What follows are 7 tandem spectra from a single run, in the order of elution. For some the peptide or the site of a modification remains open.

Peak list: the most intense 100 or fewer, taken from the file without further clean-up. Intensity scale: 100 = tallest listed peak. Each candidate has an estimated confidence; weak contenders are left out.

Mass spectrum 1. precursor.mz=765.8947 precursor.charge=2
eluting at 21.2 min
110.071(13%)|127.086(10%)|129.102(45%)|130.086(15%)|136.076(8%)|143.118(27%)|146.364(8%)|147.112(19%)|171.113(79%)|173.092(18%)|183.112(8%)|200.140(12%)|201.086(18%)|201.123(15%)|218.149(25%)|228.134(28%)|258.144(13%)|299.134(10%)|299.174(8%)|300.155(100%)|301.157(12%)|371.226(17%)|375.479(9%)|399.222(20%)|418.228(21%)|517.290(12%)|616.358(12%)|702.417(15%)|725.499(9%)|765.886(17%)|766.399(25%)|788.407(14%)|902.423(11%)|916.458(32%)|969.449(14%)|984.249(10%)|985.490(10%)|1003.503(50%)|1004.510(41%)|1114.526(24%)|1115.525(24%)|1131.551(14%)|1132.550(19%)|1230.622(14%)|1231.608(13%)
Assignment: VAEVQSGAGDVVAEAK at M+1, 0.99
Mods: none; Backbone bonds with an ion: 11 of 15; Species: Pseudoramibacter alactolyticus
Labelled peaks: 129.102: y1-H2O | 130.086: y1-NH3 | 143.118: a2 | 147.112: y1 | 171.113: b2 | 173.092: AE-CO internal | 200.140: y2-H2O | 201.086: AE internal | 201.123: y2-NH3 | 218.149: y2 | 228.134: VQ internal | 300.155: b3 | 301.157: b3 isotope | 371.226: a4 | 399.222: b4 | 418.228: y4 | 517.290: y5 | 616.358: y6 | 788.407: y8 | 916.458: y10 | 985.490: y11-H2O | 1003.503: y11 | 1004.510: y11 isotope | 1114.526: y12-NH3 | 1115.525: y12-NH3 isotope | 1131.551: y12 | 1132.550: y12 isotope | 1230.622: y13

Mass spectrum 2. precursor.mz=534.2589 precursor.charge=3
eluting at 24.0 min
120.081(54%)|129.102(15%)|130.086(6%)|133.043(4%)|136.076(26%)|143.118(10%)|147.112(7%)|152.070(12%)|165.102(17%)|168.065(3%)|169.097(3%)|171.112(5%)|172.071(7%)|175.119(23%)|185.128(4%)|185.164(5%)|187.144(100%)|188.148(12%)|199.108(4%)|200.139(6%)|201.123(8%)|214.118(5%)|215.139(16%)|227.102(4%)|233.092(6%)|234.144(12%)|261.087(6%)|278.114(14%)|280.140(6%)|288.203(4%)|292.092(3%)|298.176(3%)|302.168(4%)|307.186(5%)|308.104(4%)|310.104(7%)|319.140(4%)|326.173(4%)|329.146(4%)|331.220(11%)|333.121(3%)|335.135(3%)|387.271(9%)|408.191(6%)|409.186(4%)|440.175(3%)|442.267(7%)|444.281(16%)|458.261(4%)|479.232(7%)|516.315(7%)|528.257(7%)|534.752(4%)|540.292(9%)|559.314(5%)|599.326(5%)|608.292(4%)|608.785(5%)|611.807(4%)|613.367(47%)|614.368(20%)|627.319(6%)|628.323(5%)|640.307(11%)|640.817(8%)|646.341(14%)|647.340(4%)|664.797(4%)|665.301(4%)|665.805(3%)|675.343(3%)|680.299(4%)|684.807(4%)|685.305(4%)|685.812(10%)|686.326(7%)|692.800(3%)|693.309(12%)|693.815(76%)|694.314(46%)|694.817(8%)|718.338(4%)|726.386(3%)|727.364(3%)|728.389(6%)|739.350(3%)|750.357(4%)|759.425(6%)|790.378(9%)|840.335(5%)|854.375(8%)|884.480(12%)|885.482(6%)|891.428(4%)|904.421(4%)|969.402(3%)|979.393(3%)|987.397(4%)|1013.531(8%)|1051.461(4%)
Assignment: FC(+57.02)AAHEGVDPEVIR at M+1, 0.99
Mods: carbamidomethylation on C2; Backbone bonds with an ion: 9 of 13; Species: Pseudoramibacter alactolyticus
Labelled peaks: 120.081: immonium F | 133.043: immonium C(cam) | 175.119: y1 | 280.140: AAH internal | 288.203: y2 | 307.186: y5^2+ | 308.104: b2 | 326.173: PEV internal | 387.271: y3 | 409.186: AAHE internal | 516.315: y4 | 613.367: y5 | 614.368: y5 isotope | 718.338: y13-NH3^2+ | 728.389: y6 | 884.480: y8 | 885.482: y8 isotope | 987.397: b9 | 1013.531: y9

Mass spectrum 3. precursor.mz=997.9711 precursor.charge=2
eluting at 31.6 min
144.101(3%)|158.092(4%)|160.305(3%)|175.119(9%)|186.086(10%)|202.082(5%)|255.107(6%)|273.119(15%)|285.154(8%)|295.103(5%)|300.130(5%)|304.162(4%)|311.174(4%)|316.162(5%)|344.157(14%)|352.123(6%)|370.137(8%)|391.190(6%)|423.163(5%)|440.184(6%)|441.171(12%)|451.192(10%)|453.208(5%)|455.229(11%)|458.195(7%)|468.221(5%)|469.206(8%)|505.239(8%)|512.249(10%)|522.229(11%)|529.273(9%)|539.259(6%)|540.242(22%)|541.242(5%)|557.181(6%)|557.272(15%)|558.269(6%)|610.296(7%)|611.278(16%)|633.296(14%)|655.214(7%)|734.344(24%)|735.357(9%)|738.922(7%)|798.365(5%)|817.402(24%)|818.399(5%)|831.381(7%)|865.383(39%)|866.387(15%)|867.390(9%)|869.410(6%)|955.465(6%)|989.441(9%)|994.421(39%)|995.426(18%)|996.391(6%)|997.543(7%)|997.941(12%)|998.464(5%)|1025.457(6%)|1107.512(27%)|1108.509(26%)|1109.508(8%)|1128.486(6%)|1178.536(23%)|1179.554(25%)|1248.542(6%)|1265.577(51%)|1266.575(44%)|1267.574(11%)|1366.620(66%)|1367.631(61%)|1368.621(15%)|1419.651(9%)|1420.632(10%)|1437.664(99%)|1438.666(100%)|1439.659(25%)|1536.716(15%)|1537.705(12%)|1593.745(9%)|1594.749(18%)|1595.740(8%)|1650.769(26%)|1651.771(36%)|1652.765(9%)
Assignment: ASNAGGVATSALEMTQNSER at M+1, 0.99
Mods: none; Backbone bonds with an ion: 17 of 19; Species: Pseudoramibacter alactolyticus
Labelled peaks: 158.092: y1-NH3 | 175.119: y1 | 186.086: NA internal | 202.082: SN internal | 255.107: b3-H2O | 273.119: b3 | 285.154: AGGV internal | 300.130: NAGG internal | 304.162: y2 | 316.162: a4 | 344.157: b4 | 391.190: y3 | 440.184: b6-H2O | 441.171: b6-NH3 | 458.195: b6 | 505.239: y4 | 529.273: a7 | 539.259: b7-H2O | 540.242: b7-NH3 | 541.242: b7-NH3 isotope | 557.272: b7 | 610.296: b8-H2O | 611.278: b8-NH3 | 633.296: y5 | 734.344: y6 | 798.365: b10-H2O | 865.383: y7 | 866.387: y7 isotope | 867.390: y7 2nd isotope | 869.410: b11-H2O | 994.421: y8 | 995.426: y8 isotope | 1107.512: y9 | 1108.509: y9 isotope | 1109.508: y9 2nd isotope | 1178.536: y10 | 1248.542: y11-NH3 | 1265.577: y11 | 1266.575: y11 isotope | 1267.574: y11 2nd isotope | 1366.620: y12 | 1367.631: y12 isotope | 1419.651: y13-H2O | 1420.632: y13-NH3 | 1437.664: y13 | 1438.666: y13 isotope | 1439.659: y13 2nd isotope | 1536.716: y14 | 1593.745: y15 | 1594.749: y15 isotope | 1595.740: y15 2nd isotope | 1650.769: y16 | 1651.771: y16 isotope | 1652.765: y16 2nd isotope

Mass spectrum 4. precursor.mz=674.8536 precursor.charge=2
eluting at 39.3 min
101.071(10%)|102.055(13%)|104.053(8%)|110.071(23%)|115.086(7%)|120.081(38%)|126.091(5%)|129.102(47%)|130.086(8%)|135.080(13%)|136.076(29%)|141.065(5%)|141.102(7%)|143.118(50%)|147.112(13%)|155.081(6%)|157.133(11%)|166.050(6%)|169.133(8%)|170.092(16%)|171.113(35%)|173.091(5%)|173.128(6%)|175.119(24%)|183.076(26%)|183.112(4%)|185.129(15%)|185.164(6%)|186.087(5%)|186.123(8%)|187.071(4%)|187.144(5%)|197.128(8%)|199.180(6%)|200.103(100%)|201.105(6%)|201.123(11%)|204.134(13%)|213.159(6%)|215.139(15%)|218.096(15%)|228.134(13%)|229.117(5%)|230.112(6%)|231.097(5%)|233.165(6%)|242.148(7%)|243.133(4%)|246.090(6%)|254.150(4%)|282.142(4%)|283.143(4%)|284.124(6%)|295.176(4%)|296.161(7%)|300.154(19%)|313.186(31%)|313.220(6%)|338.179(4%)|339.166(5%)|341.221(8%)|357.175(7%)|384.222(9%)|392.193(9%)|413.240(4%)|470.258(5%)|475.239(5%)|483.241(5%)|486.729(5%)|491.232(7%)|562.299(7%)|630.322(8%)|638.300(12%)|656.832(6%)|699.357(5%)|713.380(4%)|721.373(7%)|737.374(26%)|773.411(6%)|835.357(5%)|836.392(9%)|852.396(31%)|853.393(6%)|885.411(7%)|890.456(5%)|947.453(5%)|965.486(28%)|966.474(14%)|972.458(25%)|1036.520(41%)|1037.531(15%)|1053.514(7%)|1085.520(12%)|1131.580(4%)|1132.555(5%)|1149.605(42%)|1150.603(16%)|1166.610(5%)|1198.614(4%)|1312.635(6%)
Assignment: AQLALDVFH(+15.99)YR, 0.70
Labelled peaks: 101.071: immonium Q | 110.071: immonium H | 120.081: immonium F | 136.076: immonium Y | 157.133: LA-CO internal | 175.119: y1 | 183.076: b2-NH3 | 185.129: LA internal | 200.103: b2 | 201.105: b2 isotope | 201.123: LD-CO internal | 229.117: LD internal | 242.148: QL internal | 295.176: b3-H2O | 296.161: b3-NH3 | 300.154: ALD internal | 313.186: b3 | 338.179: y2 | 384.222: b4 | 413.240: LALD internal | 483.241: y7^2+ | 491.232: y3 | 630.322: y10-H2O^2+ | 638.300: y4 | 737.374: y5 | 835.357: y6-NH3 | 852.396: y6 | 853.393: y6 isotope | 947.453: y7-H2O | 965.486: y7 | 1036.520: y8 | 1037.531: y8 isotope | 1131.580: y9-H2O | 1132.555: y9-NH3 | 1149.605: y9 | 1150.603: y9 isotope

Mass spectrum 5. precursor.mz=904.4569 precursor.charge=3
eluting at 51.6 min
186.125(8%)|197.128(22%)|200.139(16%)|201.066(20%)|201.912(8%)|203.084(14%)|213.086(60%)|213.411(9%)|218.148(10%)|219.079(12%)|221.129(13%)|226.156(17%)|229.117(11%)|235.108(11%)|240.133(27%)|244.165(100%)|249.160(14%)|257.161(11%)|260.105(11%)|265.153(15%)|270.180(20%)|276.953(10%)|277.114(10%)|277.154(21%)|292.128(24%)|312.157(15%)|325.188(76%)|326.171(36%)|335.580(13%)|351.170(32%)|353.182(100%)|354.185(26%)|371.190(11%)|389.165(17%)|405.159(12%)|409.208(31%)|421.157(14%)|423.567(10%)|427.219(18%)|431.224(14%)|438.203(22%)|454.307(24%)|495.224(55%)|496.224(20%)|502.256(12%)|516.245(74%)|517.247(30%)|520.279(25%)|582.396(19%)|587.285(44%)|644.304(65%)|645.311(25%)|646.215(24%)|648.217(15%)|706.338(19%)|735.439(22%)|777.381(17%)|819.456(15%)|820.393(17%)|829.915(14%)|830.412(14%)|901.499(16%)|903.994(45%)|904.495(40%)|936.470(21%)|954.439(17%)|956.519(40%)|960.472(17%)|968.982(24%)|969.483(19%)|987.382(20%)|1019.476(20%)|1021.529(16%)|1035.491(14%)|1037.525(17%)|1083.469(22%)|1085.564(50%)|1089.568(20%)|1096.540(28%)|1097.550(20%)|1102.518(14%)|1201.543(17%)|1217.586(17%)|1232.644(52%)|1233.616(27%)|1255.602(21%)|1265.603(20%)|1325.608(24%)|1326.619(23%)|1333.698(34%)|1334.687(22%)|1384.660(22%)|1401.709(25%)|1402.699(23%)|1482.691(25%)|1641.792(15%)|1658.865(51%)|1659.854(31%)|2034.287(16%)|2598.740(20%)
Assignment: AMW(+31.99)IKYEVPDITFEDMQKPLPK, 0.85
Mods: dioxidation on W3; Backbone bonds with an ion: 13 of 21; Species: Pseudoramibacter alactolyticus
Labelled peaks: 203.084: b2 | 226.156: y2-H2O | 244.165: y2 | 312.157: VPD internal | 326.171: EVP internal | 421.157: b3 | 427.219: PDIT internal | 454.307: y4 | 520.279: KYEV internal | 582.396: y5 | 829.915: y14^2+ | 830.412: y14^2+ isotope | 954.439: b7 | 956.519: y8 | 1035.491: b8-H2O | 1085.564: y9 | 1089.568: y18^2+ | 1232.644: y10 | 1265.603: b10 | 1333.698: y11 | 1641.792: y14-NH3 | 1658.865: y14

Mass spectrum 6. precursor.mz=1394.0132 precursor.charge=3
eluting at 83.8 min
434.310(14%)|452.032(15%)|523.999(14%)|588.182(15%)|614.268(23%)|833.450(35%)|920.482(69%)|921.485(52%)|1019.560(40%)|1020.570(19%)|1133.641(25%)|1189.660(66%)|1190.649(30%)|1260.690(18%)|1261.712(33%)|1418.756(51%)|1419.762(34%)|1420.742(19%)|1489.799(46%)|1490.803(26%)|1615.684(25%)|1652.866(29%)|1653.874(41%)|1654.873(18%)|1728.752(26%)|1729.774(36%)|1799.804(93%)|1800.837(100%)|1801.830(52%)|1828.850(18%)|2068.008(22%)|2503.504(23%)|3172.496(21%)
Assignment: ILFEDEVHEMEENLAPDIC(+57.02)GALYAGTAGLVSPYELGVR at M+2, 0.90
Mods: carbamidomethylation on C19; Backbone bonds with an ion: 11 of 37; Species: Pseudoramibacter alactolyticus
Labelled peaks: 833.450: y7 | 920.482: y8 | 921.485: y8 isotope | 1019.560: y9 | 1020.570: y9 isotope | 1189.660: y11 | 1260.690: y12 | 1418.756: y14 | 1419.762: y14 isotope | 1489.799: y15 | 1490.803: y15 isotope | 1615.684: b13 | 1652.866: y16 | 1653.874: y16 isotope | 1654.873: y16 2nd isotope | 1728.752: b14 | 1799.804: b15

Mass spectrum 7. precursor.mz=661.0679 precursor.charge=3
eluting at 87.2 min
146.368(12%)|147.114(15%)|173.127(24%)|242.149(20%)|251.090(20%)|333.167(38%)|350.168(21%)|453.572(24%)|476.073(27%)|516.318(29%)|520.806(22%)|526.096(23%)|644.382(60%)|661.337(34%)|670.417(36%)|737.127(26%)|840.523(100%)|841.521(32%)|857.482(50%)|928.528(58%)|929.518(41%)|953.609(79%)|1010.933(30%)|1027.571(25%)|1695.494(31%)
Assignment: KLSDLILGIVANVQEVIR at M+1, 0.90
Mods: none; Backbone bonds with an ion: 7 of 17; Species: Pseudoramibacter alactolyticus
Labelled peaks: 516.318: y4 | 644.382: y5 | 670.417: b6 | 840.523: b8 | 841.521: b8 isotope | 857.482: y7 | 928.528: y8 | 953.609: b9

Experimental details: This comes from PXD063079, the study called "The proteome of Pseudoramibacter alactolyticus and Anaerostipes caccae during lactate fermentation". The study covers Anaerostipes caccae and Pseudoramibacter alactolyticus. The sample: material: cells; time: mid-exponential phase. The digestion used trypsin. Instrument: Q Exactive (fragmentation by HCD).